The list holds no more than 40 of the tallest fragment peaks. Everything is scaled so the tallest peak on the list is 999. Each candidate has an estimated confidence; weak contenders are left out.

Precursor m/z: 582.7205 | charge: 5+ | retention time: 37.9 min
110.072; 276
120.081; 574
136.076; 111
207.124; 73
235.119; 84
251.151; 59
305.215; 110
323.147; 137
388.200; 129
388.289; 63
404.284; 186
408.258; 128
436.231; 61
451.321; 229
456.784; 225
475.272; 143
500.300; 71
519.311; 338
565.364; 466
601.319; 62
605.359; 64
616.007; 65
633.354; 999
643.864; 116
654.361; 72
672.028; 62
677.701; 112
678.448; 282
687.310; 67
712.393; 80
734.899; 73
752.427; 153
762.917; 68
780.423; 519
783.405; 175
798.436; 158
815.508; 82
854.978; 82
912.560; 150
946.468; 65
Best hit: [+304.2071]-VDNFVANHLATHTWSPHLNK[+304.2071] (prob. 0.99)
Matched intensity: 87%; Backbone bonds with an ion: 17 of 19; Species: Mus musculus; Order taken from the database: A6-N7, T13-W14
Marked peaks: 110.072 = immonium H; 120.081 = immonium F; 207.124 = int. PH-CO; 235.119 = int. PH; 251.151 = int. HL; 305.215 = whole tag; 323.147 = int. ANH; 404.284 = b1; 408.258 = y4(2+); 436.231 = int. ANHL; 451.321 = y1; 456.784 = y5(2+); 500.300 = y6(2+); 519.311 = b2; 565.364 = y2; 601.319 = b8(2+); 605.359 = a3; 616.007 = y13(3+); 633.354 = b3; 643.864 = y8(2+); 677.701 = y15(3+); 678.448 = y3; 712.393 = y9(2+); 734.899 = b11-H2O(2+); 752.427 = a4; 762.917 = y10(2+); 780.423 = b4; 798.436 = y11(2+); 815.508 = y4; 854.978 = y12(2+); 912.560 = y5

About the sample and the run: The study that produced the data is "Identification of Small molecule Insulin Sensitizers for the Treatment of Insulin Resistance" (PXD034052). The origin of the sample is Mus musculus. The proteins underwent trypsin digestion. Acquisition: HCD on Orbitrap Eclipse.